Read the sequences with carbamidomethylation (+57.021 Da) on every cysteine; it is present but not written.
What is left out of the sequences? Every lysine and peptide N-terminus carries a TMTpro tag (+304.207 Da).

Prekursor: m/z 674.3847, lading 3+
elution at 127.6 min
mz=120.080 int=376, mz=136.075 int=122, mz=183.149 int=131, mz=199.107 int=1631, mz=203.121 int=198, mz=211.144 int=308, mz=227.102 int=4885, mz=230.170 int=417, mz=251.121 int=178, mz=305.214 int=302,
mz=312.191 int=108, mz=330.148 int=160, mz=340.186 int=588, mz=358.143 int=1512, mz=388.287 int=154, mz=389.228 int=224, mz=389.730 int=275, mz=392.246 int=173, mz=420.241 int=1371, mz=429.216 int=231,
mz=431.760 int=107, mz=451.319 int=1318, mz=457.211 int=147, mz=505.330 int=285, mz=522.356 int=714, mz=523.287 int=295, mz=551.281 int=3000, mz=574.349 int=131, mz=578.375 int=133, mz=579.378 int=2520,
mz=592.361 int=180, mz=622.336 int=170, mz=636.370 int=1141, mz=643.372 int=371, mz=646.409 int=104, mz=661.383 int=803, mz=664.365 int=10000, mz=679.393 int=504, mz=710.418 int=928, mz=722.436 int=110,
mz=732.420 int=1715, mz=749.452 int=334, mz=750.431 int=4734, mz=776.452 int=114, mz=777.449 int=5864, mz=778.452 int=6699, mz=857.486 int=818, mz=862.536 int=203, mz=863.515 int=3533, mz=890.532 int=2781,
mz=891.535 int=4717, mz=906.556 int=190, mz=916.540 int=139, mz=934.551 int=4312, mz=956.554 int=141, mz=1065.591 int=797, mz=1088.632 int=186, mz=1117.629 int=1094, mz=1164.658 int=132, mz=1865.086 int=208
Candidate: SISSALAMVFMGAK - 99%
Mods: only the fixed ones
Formula: C78[13C]14H155N17[15N]4O24S2
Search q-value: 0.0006
Specificity: one end was not made by the enzyme
Residues whose order the peaks leave open: none
Matched peaks:
mz,ion
120.080,immonium F
305.214,tag ion
392.246,b1
451.319,y1
505.330,b2
522.356,y2
574.349,b3-H2O
579.378,y3
592.361,b3
661.383,b4-H2O
679.393,b4
710.418,y4
722.436,a5
732.420,b5-H2O
750.431,b5
857.486,y5
863.515,b6
906.556,a7
916.540,b7-H2O
934.551,b7
956.554,y6
1065.591,b8
1164.658,b9

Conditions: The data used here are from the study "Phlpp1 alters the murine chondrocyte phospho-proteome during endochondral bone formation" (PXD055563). Species sampled: Mus musculus. Sample details: material: chondrocytes; extract: total protein (unenriched); fraction: 11. Digestion enzyme: trypsin. The peptides were measured on Orbitrap Fusion Lumos.